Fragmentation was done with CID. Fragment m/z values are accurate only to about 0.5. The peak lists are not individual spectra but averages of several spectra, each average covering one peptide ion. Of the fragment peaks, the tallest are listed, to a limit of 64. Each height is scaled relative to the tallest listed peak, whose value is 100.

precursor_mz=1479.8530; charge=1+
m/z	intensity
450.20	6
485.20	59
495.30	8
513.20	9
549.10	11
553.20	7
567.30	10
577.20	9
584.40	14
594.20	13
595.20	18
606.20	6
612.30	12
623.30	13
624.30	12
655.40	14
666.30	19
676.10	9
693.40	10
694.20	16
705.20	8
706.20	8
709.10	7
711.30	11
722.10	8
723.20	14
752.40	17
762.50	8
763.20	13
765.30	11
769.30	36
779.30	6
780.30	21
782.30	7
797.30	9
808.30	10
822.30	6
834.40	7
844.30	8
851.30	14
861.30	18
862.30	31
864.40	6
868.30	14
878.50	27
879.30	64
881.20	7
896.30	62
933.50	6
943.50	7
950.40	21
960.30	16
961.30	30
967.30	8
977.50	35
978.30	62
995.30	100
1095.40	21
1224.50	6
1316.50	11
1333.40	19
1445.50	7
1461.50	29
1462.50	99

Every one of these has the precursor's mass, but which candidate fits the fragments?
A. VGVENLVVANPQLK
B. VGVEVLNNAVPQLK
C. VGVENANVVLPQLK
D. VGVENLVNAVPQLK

Chosen: D (VGVENLVNAVPQLK).

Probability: 0.99
Peaks accounted for: 485.20 -> y4 | 612.30 -> b6 | 655.40 -> y6 | 693.40 -> b7-H2O | 711.30 -> b7 | 769.30 -> y7 | 797.30 -> a8 | 851.30 -> y8-NH3 | 868.30 -> y8 or a9 | 878.50 -> b9-H2O | 879.30 -> b9-NH3 | 896.30 -> b9 | 977.50 -> b10-H2O | 978.30 -> b10-NH3 | 995.30 -> b10 | 1095.40 -> y10 | 1224.50 -> y11 | 1333.40 -> b13